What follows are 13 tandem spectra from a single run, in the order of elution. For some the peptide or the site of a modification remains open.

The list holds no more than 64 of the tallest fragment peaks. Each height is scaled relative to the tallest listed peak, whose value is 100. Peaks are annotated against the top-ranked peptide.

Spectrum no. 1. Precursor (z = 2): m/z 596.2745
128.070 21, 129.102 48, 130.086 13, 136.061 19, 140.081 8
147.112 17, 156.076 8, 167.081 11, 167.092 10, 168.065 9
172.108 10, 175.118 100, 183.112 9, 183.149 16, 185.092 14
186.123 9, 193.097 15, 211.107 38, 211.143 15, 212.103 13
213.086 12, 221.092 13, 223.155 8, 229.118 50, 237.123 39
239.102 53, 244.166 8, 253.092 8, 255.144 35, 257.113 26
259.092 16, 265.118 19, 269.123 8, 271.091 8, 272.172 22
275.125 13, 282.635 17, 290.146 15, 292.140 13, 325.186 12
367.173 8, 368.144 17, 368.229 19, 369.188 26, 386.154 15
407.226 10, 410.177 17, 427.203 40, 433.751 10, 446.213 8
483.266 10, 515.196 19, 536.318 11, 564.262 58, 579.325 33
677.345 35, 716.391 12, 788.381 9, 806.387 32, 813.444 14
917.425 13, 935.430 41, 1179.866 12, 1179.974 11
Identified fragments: 175.118 [y1 +R]; 290.146 [y2 +D]; 427.203 [y3 +H]; 564.262 [y4 +H]; 282.635 [y4^2]; 677.345 [y5 +L]; 806.387 [y6 +E]; 935.430 [y7 +E]; 257.113 [b2 +(+26)-ET]; 386.154 [b3 +E]; 515.196 [b4 +E]; 410.177 [y3-17]; 788.381 [y6-18]; 917.425 [y7-18]; 239.102 [b2-18]; 368.144 [b3-18]; 128.070 [a1]; 229.118 [a2]; 253.092 [internal HD]; 259.092 [internal EE]; 275.125 [internal HH]
Peptide candidates:
1) (+26)-ETEELHHDR 90%
Error: +2.4 ppm
From protein: Endothelial differentiation-related factor 1 (EDF1, O60869)
Protein positions: 64-72
Measured neutral mass: 1190.534 Da

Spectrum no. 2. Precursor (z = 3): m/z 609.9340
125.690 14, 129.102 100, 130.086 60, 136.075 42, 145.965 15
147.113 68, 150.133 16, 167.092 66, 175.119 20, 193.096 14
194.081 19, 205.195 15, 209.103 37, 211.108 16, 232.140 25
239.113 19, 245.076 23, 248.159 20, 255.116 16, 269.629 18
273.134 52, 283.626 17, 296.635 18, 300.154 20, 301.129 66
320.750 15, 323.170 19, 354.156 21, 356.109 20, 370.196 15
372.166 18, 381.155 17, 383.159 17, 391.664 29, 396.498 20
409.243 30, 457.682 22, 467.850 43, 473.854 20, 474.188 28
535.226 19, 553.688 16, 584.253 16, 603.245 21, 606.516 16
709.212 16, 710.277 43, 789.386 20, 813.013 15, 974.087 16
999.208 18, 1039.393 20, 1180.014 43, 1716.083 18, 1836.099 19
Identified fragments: 147.113 [y1 +K]; 409.243 [y3 +YV]; 789.386 [y7]; 301.129 [b2 +HY]; 372.166 [b3 +A]; 283.626 [b4^2 +H(cam)]; 391.664 [b6^2 +TD]; 710.277 [b12^2]; 129.102 [y1-18]; 130.086 [y1-17]; 354.156 [b3-18]; 273.134 [a2]; 136.075 [imm. Y]
Peptide candidates:
1) HYAH(cam)TDC(cam)PGHADYVK 55%
2) HYAHTDC(cam)PGH(cam)ADYVK 10%
Positional isomers that this scan does not fully resolve.
Measured neutral mass: 1826.780 Da

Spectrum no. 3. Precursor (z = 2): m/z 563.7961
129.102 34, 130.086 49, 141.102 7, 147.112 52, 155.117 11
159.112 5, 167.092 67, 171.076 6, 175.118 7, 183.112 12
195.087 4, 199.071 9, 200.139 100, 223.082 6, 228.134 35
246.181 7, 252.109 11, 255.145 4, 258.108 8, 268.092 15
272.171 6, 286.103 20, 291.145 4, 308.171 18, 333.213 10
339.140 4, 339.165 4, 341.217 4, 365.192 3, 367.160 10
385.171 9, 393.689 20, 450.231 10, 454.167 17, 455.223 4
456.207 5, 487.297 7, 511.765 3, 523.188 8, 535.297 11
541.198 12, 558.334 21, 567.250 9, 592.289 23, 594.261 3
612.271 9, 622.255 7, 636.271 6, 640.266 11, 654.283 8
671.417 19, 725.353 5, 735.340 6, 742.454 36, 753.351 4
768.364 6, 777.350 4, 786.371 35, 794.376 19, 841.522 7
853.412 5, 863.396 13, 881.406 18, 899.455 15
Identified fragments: 147.112 [y1 +K]; 246.181 [y2 +V]; 333.213 [y3 +S]; 592.289 [y6 +GSD]; 786.371 [y7 +H(cam)]; 393.689 [y7^2]; 899.455 [y8 +I]; 450.231 [y8^2]; 228.134 [b2 +NI]; 341.217 [b3 +I]; 535.297 [b4 +H(cam)]; 794.376 [b7 +GSD]; 881.406 [b8 +S]; 129.102 [y1-18]; 130.086 [y1-17]; 768.364 [y7-18]; 777.350 [b7-17]; 863.396 [b8-18]; 200.139 [a2]; 853.412 [a8]; 252.109 [internal H(cam)G]; 308.171 [internal IH(cam)]; 339.140 [internal H(cam)GS]; 365.192 [internal IH(cam)G]; 454.167 [internal H(cam)GSD]
Peptide candidates:
1) NIIH(cam)GSDSVK 75%
Measured neutral mass: 1125.578 Da

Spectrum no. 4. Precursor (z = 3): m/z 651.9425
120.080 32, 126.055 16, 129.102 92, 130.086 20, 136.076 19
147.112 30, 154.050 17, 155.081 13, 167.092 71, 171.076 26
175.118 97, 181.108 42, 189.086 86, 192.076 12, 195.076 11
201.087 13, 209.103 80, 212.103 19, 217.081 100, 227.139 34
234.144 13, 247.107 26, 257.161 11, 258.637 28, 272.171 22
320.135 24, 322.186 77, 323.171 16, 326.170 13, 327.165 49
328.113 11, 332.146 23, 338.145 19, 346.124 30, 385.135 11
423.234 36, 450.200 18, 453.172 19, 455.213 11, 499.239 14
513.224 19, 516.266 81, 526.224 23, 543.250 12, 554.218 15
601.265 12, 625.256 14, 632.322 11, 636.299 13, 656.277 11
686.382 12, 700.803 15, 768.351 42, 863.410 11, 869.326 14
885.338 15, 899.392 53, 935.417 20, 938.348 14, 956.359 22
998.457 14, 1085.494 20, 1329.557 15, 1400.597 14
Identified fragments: 175.118 [y1 +R]; 322.186 [y2 +F]; 516.266 [y3 +H(cam)]; 258.637 [y3^2]; 327.165 [y4^2 +H]; 768.351 [y5 +D]; 899.392 [y6 +M]; 450.200 [y6^2]; 998.457 [y7 +V]; 1085.494 [y8 +S]; 543.250 [y8^2]; 1329.557 [y10 +ED]; 1400.597 [y11 +A]; 700.803 [y11^2]; 217.081 [b2 +SE]; 346.124 [b3 +E]; 554.218 [b5 +AH]; 625.256 [b6 +A]; 869.326 [b8 +ED]; 956.359 [b9 +S]; 499.239 [y3-17]; 636.299 [y4-17]; 656.277 [y10-18^2]; 328.113 [b3-18]; 938.348 [b9-18]; 189.086 [a2]; 526.224 [a5]; 181.108 [internal AH-28]; 201.087 [internal EA]; 209.103 [internal AH]; 320.135 [internal EAH-18]; 332.146 [internal HH(cam)]; 338.145 [internal EAH]; 453.172 [internal HAED]; 120.080 [imm. F]
Peptide candidates:
1) SEEAHAEDSVMDHH(cam)FR 90%
Molecular formula: C80H116N26O30S
Error: -0.8 ppm
From protein: SERPINE1 mRNA-binding protein 1 (SERBP1, Q8NC51)
Protein positions: 330-345
Measured neutral mass: 1952.806 Da

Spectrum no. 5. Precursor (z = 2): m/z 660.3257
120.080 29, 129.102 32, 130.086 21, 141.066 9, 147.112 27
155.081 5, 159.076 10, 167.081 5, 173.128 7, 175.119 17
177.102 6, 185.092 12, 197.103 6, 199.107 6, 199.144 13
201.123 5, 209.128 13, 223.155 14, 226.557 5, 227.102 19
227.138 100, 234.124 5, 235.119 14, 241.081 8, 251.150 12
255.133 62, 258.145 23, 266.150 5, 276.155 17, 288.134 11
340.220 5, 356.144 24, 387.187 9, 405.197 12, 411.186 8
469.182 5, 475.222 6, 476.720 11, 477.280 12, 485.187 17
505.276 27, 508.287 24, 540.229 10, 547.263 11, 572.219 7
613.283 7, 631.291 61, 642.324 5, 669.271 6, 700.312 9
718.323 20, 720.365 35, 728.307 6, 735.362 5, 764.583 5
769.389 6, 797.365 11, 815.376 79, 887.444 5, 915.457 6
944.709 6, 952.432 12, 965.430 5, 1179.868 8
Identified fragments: 147.112 [y1 +K]; 276.155 [y2 +E]; 405.197 [y3 +E]; 631.291 [y5 +PE]; 718.323 [y6 +S]; 815.376 [y7 +P]; 952.432 [y8 +H]; 476.720 [y8^2]; 255.133 [b2 +(+26)-DL]; 505.276 [b4 +LH]; 915.457 [b8]; 129.102 [y1-18]; 130.086 [y1-17]; 258.145 [y2-18]; 387.187 [y3-18]; 613.283 [y5-18]; 700.312 [y6-18]; 797.365 [y7-18]; 227.138 [a2]; 340.220 [a3]; 477.280 [a4]; 167.081 [internal PS-18]; 185.092 [internal PS]; 199.107 [internal PE-28]; 223.155 [internal LH-28]; 227.102 [internal PE]; 235.119 [internal HP]; 251.150 [internal LH]; 356.144 [internal PEE]; 411.186 [internal PSPE]; 485.187 [internal PEEE]; 540.229 [internal PSPEE]; 669.271 [internal PSPEEE]
Peptide candidates:
1) (+26)-DLLHPSPEEEK 90%
Error: -2.8 ppm
From protein: Small ribosomal subunit protein eS27 (RPS27, P42677)
Protein positions: 6-16
Measured neutral mass: 1318.637 Da

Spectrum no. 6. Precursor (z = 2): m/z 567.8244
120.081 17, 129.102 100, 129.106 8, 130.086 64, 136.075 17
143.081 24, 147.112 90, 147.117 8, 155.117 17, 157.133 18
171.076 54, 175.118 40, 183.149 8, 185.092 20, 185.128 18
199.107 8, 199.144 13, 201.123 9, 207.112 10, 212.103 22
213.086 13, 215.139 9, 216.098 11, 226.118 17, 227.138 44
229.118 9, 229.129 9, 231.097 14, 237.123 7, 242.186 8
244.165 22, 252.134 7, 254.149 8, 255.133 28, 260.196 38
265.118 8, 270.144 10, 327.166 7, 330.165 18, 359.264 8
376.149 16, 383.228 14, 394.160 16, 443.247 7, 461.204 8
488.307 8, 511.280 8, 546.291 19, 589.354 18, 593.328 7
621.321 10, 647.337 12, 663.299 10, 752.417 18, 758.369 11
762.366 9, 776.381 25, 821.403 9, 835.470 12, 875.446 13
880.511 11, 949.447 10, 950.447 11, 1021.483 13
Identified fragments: 147.112 [y1 +K]; 260.196 [y2 +L]; 359.264 [y3 +V]; 488.307 [y4 +E]; 589.354 [y5 +T]; 752.417 [y6 +Y]; 880.511 [y7 +K]; 255.133 [b2 +(+26)-ID]; 383.228 [b3 +K]; 546.291 [b4 +Y]; 647.337 [b5 +T]; 776.381 [b6 +E]; 875.446 [b7 +V]; 129.102 [y1-18]; 130.086 [y1-17]; 242.186 [y2-18]; 237.123 [b2-18]; 758.369 [b6-18]; 227.138 [a2]; 330.165 [internal TEV]; 376.149 [internal YTE-18]; 394.160 [internal YTE]; 443.247 [internal TEVL]; 136.075 [imm. Y]
Peptide candidates:
1) (+26)-IDKYTEVLK 80%
Measured neutral mass: 1133.634 Da

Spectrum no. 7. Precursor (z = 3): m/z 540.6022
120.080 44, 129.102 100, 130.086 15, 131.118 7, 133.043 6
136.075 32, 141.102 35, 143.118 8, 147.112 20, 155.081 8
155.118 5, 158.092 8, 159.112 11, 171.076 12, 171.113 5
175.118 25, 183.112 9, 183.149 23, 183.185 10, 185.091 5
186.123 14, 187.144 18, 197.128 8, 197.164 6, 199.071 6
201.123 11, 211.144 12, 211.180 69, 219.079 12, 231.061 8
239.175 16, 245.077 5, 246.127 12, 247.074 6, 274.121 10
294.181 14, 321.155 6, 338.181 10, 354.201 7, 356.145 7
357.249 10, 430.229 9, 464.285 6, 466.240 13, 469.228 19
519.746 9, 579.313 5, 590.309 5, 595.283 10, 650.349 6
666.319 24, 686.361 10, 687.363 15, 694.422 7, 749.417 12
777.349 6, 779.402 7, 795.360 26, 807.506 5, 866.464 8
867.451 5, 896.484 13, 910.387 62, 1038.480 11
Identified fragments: 175.118 [y1 +R]; 338.181 [y2 +Y]; 466.240 [y3 +Q]; 595.283 [y4 +E]; 666.319 [y5 +A]; 795.360 [y6 +E]; 910.387 [y7 +D]; 1038.480 [y8 +K]; 519.746 [y8^2]; 239.175 [b2 +(+26)-IV]; 354.201 [b3 +D]; 469.228 [b4 +D]; 158.092 [y1-17]; 321.155 [y2-17]; 777.349 [y6-18]; 211.180 [a2]; 136.075 [imm. Y]
Peptide candidates:
1) (+26)-IVDDLKDEAEQYR 85%
Error: +0.6 ppm
From protein: Splicing factor 3B subunit 1 (SF3B1, O75533)
Protein positions: 853-865
Measured neutral mass: 1618.785 Da

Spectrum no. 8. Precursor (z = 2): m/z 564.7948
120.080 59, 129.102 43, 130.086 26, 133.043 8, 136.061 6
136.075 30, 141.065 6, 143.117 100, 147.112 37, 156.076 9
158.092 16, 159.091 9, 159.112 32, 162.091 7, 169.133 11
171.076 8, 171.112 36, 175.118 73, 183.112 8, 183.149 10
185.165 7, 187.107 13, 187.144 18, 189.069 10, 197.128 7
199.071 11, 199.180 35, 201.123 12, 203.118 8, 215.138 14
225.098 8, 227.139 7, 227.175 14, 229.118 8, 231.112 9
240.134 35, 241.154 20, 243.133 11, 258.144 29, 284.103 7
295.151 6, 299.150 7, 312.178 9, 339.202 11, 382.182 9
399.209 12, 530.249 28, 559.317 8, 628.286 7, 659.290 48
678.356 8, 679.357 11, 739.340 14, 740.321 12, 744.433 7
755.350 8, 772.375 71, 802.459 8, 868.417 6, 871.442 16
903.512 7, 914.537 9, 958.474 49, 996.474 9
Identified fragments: 175.118 [y1 +R]; 312.178 [y2 +H]; 399.209 [y3 +S]; 530.249 [y4 +M]; 659.290 [y5 +E]; 772.375 [y6 +L]; 871.442 [y7 +V]; 958.474 [y8 +S]; 171.112 [b2 +GI]; 258.144 [b3 +S]; 158.092 [y1-17]; 295.151 [y2-17]; 382.182 [y3-17]; 755.350 [y6-17]; 240.134 [b3-18]; 339.202 [b4-18]; 143.117 [a2]; 159.112 [internal SV-28]; 183.112 [internal IS-18]; 187.107 [internal SV]; 201.123 [internal IS]; 215.138 [internal LE-28]; 225.098 [internal SH]; 243.133 [internal LE]
Peptide candidates:
1) GISVLEMSHR 99%
Molecular formula: C47H81N15O15S
Error: -0.6 ppm
From protein: Phosphoserine aminotransferase (PSAT1, Q9Y617)
Protein positions: 36-45
Measured neutral mass: 1127.575 Da

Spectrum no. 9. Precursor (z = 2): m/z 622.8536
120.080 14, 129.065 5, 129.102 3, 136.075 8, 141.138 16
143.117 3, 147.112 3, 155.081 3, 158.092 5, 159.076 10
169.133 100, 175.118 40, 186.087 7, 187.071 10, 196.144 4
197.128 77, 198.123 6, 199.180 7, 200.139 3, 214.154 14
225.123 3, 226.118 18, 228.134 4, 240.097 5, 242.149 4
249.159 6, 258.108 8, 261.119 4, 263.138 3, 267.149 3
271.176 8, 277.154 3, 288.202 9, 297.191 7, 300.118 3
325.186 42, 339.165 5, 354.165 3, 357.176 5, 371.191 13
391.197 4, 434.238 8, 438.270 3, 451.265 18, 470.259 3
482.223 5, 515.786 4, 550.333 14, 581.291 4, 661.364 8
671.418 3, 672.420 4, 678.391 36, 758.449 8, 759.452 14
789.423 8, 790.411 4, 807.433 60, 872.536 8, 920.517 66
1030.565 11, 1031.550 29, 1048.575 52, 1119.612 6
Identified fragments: 175.118 [y1 +R]; 288.202 [y2 +I]; 451.265 [y3 +Y]; 550.333 [y4 +V]; 678.391 [y5 +Q]; 807.433 [y6 +E]; 920.517 [y7 +L]; 1048.575 [y8 +Q]; 1119.612 [y9 +A]; 197.128 [b2 +(+26)-VA]; 325.186 [b3 +Q]; 438.270 [b4 +L]; 158.092 [y1-17]; 271.176 [y2-17]; 434.238 [y3-17]; 661.364 [y5-17]; 789.423 [y6-18]; 790.411 [y6-17]; 1030.565 [y8-18]; 1031.550 [y8-17]; 515.786 [y8-18^2]; 169.133 [a2]; 297.191 [a3]; 200.139 [internal QV-28]; 214.154 [internal QL-28]; 228.134 [internal QV]; 240.097 [internal EQ-18]; 242.149 [internal QL]; 249.159 [internal YI-28]; 258.108 [internal EQ]; 263.138 [internal VY]; 277.154 [internal YI]; 339.165 [internal EQV-18]; 357.176 [internal EQV]; 371.191 [internal QLE]; 391.197 [internal QVY]; 470.259 [internal LEQV]; 136.075 [imm. Y]
Peptide candidates:
1) (+26)-VAQLEQVYIR 85%
Error: +0.1 ppm
From protein: Small nuclear ribonucleoprotein Sm D3 (SNRPD3, P62318)
Protein positions: 55-64
Measured neutral mass: 1243.693 Da

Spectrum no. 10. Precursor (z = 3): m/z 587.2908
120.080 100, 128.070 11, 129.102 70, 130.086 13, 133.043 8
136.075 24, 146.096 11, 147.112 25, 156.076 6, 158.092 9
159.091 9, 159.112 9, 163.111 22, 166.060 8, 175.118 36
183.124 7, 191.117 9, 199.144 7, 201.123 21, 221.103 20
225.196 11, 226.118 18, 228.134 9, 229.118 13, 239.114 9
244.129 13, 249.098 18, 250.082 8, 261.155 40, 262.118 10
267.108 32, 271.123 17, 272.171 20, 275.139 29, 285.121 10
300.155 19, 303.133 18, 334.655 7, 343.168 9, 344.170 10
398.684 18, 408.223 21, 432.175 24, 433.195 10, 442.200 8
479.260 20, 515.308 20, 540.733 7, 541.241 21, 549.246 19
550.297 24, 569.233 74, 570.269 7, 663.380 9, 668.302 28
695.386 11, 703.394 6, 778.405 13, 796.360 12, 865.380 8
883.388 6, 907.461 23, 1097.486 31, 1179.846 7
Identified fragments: 147.112 [y1 +K]; 261.155 [y2 +N]; 408.223 [y3 +F]; 479.260 [y4 +A]; 550.297 [y5 +A]; 663.380 [y6 +I]; 778.405 [y7 +D]; 303.133 [b2 +(+26)-FE]; 432.175 [b3 +E]; 569.233 [b4 +H]; 285.121 [b4^2]; 668.302 [b5 +V]; 334.655 [b5^2]; 796.360 [b6 +Q]; 398.684 [b6^2]; 883.388 [b7 +S]; 442.200 [b7^2]; 1097.486 [b9 +VD]; 549.246 [b9^2]; 129.102 [y1-18]; 130.086 [y1-17]; 244.129 [y2-17]; 865.380 [b7-18]; 433.195 [b7-18^2]; 540.733 [b9-17^2]; 146.096 [a1]; 275.139 [a2]; 541.241 [a4]; 201.123 [internal DI-28]; 228.134 [internal VQ]; 229.118 [internal DI]; 239.114 [internal EH-28]; 249.098 [internal EH-18]; 262.118 [internal FN]; 267.108 [internal EH]; 300.155 [internal DIA]; 120.080 [imm. F]
Peptide candidates:
1) (+26)-FEEHVQSVDIAAFNK 90%
Error: -4.0 ppm
From protein: Elongation factor 1-delta (EEF1D, P29692)
Protein positions: 266-280
Measured neutral mass: 1758.851 Da

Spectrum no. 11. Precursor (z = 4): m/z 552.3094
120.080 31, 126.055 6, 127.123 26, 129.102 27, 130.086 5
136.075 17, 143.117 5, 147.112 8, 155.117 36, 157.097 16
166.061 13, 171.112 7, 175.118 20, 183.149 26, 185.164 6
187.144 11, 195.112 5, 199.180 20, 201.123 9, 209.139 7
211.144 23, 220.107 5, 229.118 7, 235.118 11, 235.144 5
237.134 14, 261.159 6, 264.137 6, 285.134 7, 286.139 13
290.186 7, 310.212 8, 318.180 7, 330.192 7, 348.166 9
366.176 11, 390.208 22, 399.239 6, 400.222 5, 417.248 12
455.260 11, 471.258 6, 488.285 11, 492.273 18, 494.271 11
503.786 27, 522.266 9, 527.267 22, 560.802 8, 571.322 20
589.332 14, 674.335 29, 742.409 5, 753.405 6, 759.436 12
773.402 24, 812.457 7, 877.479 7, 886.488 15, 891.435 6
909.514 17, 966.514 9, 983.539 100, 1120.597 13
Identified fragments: 175.118 [y1 +R]; 390.208 [y3 +TN]; 527.267 [y4 +H]; 264.137 [y4^2]; 674.335 [y5 +F]; 773.402 [y6 +V]; 886.488 [y7 +L]; 983.539 [y8 +P]; 492.273 [y8^2]; 1120.597 [y9 +H]; 560.802 [y9^2]; 155.117 [b1 +(+26)-K]; 318.180 [b2 +Y]; 417.248 [b3 +V]; 488.285 [b4 +A]; 589.332 [b5 +T]; 759.436 [b7 +LG]; 966.514 [y8-17]; 399.239 [b3-18]; 400.222 [b3-17]; 471.258 [b4-17]; 571.322 [b5-18]; 742.409 [b7-17]; 127.123 [a1]; 290.186 [a2]; 129.102 [internal GV-28]; 143.117 [internal VA-28]; 157.097 [internal GV]; 171.112 [internal VA]; 183.149 [internal PL-28]; 201.123 [internal VE-28]; 209.139 [internal VH-28]; 211.144 [internal PL]; 229.118 [internal VE]; 235.118 [internal HP]; 237.134 [internal VH]; 285.134 [internal FH]; 286.139 [internal GVE]; 310.212 [internal PLV]; 348.166 [internal EVH-18]; 366.176 [internal EVH]; 120.080 [imm. F]; 136.075 [imm. Y]
Peptide candidates:
1) (+26)-KYVATLGVEVHPLVFHTNR 90%
Error: +1.2 ppm
From protein: GTP-binding nuclear protein Ran (RAN, P62826)
Protein positions: 38-56
Measured neutral mass: 2205.208 Da

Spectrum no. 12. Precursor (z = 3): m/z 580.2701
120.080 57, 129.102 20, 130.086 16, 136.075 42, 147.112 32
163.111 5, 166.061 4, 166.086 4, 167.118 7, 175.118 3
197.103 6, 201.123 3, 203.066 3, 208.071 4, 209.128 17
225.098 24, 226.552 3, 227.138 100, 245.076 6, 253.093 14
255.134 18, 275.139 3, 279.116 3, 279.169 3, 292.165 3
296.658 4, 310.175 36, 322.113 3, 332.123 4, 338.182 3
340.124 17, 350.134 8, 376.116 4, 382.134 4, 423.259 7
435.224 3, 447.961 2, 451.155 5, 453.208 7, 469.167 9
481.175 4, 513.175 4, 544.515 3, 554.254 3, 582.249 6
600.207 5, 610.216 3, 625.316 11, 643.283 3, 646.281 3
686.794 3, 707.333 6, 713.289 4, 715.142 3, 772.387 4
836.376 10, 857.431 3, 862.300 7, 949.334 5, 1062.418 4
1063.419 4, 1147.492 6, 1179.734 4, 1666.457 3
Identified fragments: 147.112 [y1 +K]; 310.175 [y2 +Y]; 423.259 [y3 +I]; 625.316 [y5 +SD]; 772.387 [y6 +F]; 1147.492 [y9 +DEM]; 255.134 [b2 +(+26)-DL]; 296.658 [b5^2 +ISH]; 707.333 [b6 +D]; 836.376 [b7 +E]; 129.102 [y1-18]; 130.086 [y1-17]; 292.165 [y2-18]; 227.138 [a2]; 197.103 [internal SH-28]; 201.123 [internal IS]; 203.066 [internal SD]; 225.098 [internal SH]; 245.076 [internal DE]; 253.093 [internal HD]; 279.116 [internal MF]; 322.113 [internal SHD-18]; 332.123 [internal FSD-18]; 338.182 [internal ISH]; 340.124 [internal SHD]; 350.134 [internal FSD]; 376.116 [internal DEM]; 382.134 [internal HDE]; 453.208 [internal ISHD]; 469.167 [internal SHDE]; 481.175 [internal MFSD]; 513.175 [internal HDEM]; 120.080 [imm. F]; 136.075 [imm. Y]
Peptide candidates:
1) (+26)-DLISHDEMFSDIYK 85%
Error: -2.0 ppm
From protein: Translationally-controlled tumor protein (TPT1, P13693)
Protein positions: 6-19
Measured neutral mass: 1737.788 Da

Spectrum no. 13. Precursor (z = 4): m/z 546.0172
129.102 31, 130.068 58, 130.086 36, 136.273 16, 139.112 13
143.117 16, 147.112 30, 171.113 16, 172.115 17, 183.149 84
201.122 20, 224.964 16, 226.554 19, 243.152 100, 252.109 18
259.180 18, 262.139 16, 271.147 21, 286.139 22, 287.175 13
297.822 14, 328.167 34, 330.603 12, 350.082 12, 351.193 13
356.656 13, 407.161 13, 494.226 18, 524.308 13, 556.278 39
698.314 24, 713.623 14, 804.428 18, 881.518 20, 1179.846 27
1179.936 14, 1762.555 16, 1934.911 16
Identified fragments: 147.112 [y1 +K]; 262.139 [y2 +D]; 494.226 [y4 +MT]; 698.314 [y6 +GF]; 271.147 [b2 +(+26)-IM]; 328.167 [b3 +G]; 556.278 [b5 +LD]; 129.102 [y1-18]; 130.086 [y1-17]; 243.152 [a2]; 252.109 [internal GGH]; 286.139 [internal GLD]
Peptide candidates:
1) (+26)-IMGLDLPDGGHLTHGFMTDK 40%
Measured neutral mass: 2180.040 Da

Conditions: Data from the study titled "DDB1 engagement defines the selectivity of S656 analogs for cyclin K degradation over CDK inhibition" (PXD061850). Derived from Homo sapiens. The sample: strain: OCI-AML5; material: cells. Enzyme: trypsin. How were the spectra acquired? On Q Exactive HF, using HCD.